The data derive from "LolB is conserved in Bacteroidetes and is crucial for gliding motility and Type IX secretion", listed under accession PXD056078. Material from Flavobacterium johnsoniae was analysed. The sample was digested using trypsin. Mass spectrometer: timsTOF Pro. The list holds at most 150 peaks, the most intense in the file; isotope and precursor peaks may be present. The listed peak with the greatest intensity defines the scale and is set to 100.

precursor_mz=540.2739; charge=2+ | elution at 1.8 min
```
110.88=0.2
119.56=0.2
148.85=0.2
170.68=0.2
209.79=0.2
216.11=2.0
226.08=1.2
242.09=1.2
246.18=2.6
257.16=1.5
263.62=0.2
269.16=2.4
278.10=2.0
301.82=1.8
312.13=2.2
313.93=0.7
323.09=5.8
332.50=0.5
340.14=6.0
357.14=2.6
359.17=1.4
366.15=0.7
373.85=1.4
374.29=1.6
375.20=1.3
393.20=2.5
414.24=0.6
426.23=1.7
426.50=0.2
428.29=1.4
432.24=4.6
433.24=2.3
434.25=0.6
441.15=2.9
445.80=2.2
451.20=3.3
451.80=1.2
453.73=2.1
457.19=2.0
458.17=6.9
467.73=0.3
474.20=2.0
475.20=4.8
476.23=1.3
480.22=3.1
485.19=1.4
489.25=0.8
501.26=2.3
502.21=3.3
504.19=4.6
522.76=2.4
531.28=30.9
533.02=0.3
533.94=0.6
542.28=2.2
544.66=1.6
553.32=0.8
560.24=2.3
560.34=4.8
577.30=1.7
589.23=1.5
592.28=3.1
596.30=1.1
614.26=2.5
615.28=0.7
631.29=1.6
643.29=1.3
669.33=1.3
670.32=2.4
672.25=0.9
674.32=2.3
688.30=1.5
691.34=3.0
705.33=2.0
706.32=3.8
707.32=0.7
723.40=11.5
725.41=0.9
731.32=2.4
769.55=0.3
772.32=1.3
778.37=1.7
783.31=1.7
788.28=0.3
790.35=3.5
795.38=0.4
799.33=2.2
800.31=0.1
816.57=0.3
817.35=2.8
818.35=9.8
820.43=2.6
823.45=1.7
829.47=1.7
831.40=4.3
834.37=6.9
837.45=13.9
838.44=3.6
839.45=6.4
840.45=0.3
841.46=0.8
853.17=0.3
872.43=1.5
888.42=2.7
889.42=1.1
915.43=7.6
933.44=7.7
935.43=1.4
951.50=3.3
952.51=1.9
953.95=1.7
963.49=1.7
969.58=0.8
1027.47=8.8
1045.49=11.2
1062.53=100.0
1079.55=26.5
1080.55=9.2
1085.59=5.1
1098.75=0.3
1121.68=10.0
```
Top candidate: QNNYKGEVK
Estimated probability: 99%
Next best: none close
Calculated monoisotopic mass: 1078.5407 Da; Error: -6.9 ppm; Share of listed intensity explained: 32%; Backbone bonds with an ion: 8 of 8; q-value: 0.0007; Precursor neutral mass: 1078.533 Da; Residues whose order the peaks leave open: none
Interpreted peaks:
* 226.08 = b2-NH3
* 414.24 = y4-H2O
* 432.24 = y4
* 433.24 = y4 13C
* 467.73 = y8-NH3^2
* 502.21 = b4-H2O
* 531.28 = precursor-H2O^2
* 560.34 = y5
* 631.29 = b5-NH3
* 688.30 = b6-NH3
* 705.33 = b6
* 723.40 = y6
* 817.35 = b7-NH3
* 820.43 = y7-NH3
* 834.37 = b7
* 837.45 = y7
* 915.43 = b8-H2O
* 933.44 = b8
* 951.50 = y8
* 952.51 = y8 13C
* 1079.55 = precursor
* 1080.55 = precursor 13C